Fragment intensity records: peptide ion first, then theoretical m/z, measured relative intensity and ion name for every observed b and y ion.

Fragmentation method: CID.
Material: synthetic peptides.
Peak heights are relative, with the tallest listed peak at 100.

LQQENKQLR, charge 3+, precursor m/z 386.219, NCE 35
[175.12, 5] "y1",
[242.15, 20] "b2",
[272.68, 3] "y4^2+",
[288.20, 7] "y2",
[329.70, 24] "y5^2+",
[370.21, 10] "b3",
[371.20, 9] "b6^2+",
[394.22, 3] "y6^2+",
[416.26, 7] "y3",
[435.23, 1] "b7^2+",
[458.25, 100] "y7^2+",
[499.25, 5] "b4",
[522.28, 45] "y8^2+",
[544.36, 1] "y4",
[613.29, 1] "b5",
[658.40, 1] "y5",
[741.39, 1] "b6",
[787.44, 1] "y6",
[869.45, 1] "b7"

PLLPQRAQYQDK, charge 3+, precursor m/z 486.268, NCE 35
[147.11, 1] "y1",
[195.60, 1] "y3^2+",
[211.14, 20] "b2",
[262.14, 1] "y2",
[277.13, 1] "y4^2+",
[324.23, 11] "b3",
[341.16, 1] "y5^2+",
[353.22, 1] "b6^2+",
[388.74, 1] "b7^2+",
[390.20, 1] "y3",
[421.28, 1] "b4",
[452.77, 1] "b8^2+",
[454.73, 1] "y7^2+",
[518.76, 1] "y8^2+",
[534.30, 1] "b9^2+",
[549.34, 1] "b5",
[553.26, 1] "y4",
[567.29, 62] "y9^2+",
[598.33, 1] "b10^2+",
[623.83, 100] "y10^2+",
[655.85, 4] "b11^2+",
[680.37, 28] "y11^2+",
[681.32, 4] "y5",
[705.44, 1] "b6",
[752.36, 1] "y6",
[776.48, 1] "b7",
[904.54, 1] "b8",
[908.46, 1] "y7",
[1036.52, 1] "y8",
[1067.60, 1] "b9",
[1133.57, 1] "y9"

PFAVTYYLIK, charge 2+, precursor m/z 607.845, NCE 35
[245.13, 24] "b2",
[260.20, 3] "y2",
[316.17, 35] "b3",
[350.21, 1] "y5^2+",
[373.28, 4] "y3",
[415.23, 21] "b4",
[450.27, 1] "y7^2+",
[516.28, 7] "b5",
[536.34, 13] "y4",
[559.32, 13] "y9^2+",
[679.34, 3] "b6",
[699.41, 21] "y5",
[800.46, 74] "y6",
[842.41, 6] "b7",
[899.52, 40] "y7",
[955.49, 8] "b8",
[970.56, 100] "y8",
[1068.58, 12] "b9",
[1117.63, 15] "y9"

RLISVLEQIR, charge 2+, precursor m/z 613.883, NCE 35
[175.12, 7] "y1",
[270.19, 4] "b2",
[285.19, 1] "b5^2+",
[288.20, 6] "y2",
[341.73, 3] "b6^2+",
[379.23, 1] "y6^2+",
[383.28, 9] "b3",
[406.26, 6] "b7^2+",
[416.26, 67] "y3",
[470.28, 9] "b8^2+",
[470.31, 9] "b4",
[479.29, 1] "y8^2+",
[526.83, 4] "b9^2+",
[535.83, 1] "y9^2+",
[545.30, 7] "y4",
[569.38, 32] "b5",
[658.39, 16] "y5",
[682.46, 45] "b6",
[757.46, 10] "y6",
[811.50, 100] "b7",
[844.49, 32] "y7",
[939.56, 62] "b8",
[957.57, 46] "y8",
[1052.65, 46] "b9",
[1070.66, 65] "y9"

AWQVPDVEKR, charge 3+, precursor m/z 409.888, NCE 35
[152.11, 1] "y2^2+",
[175.12, 1] "y1",
[216.63, 1] "y3^2+",
[258.12, 29] "b2",
[266.17, 2] "y4^2+",
[303.21, 2] "y2",
[323.68, 1] "y5^2+",
[372.21, 7] "y6^2+",
[386.18, 11] "b3",
[421.74, 1] "y7^2+",
[432.26, 1] "y3",
[485.25, 1] "b4",
[485.77, 100] "y8^2+",
[531.32, 1] "y4",
[578.81, 2] "y9^2+",
[582.30, 1] "b5",
[646.35, 1] "y5",
[697.33, 1] "b6",
[743.40, 4] "y6",
[796.40, 1] "b7",
[842.47, 1] "y7",
[925.44, 1] "b8",
[970.53, 1] "y8"

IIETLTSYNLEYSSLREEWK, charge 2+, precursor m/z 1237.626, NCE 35
[356.22, 1] "b3",
[457.27, 8] "b4",
[462.23, 4] "y3",
[570.35, 5] "b5",
[591.28, 16] "y4",
[671.40, 10] "b6",
[720.36, 2] "y11^2+",
[747.38, 29] "y5",
[758.43, 4] "b7",
[777.38, 3] "y12^2+",
[858.92, 6] "y13^2+",
[860.46, 16] "y6",
[921.49, 4] "b8",
[942.49, 1] "b16^2+",
[947.49, 39] "y7",
[1034.53, 71] "y8",
[1035.54, 50] "b9",
[1071.53, 4] "b18^2+",
[1148.62, 17] "b10",
[1164.57, 11] "b19^2+",
[1181.08, 21] "y19^2+",
[1197.59, 100] "y9",
[1277.66, 3] "b11",
[1326.63, 58] "y10",
[1439.72, 32] "y11",
[1440.73, 40] "b12",
[1527.76, 1] "b13",
[1553.76, 72] "y12",
[1614.79, 1] "b14",
[1716.82, 38] "y13",
[1727.87, 1] "b15",
[1803.85, 48] "y14",
[1883.97, 10] "b16",
[1904.90, 43] "y15"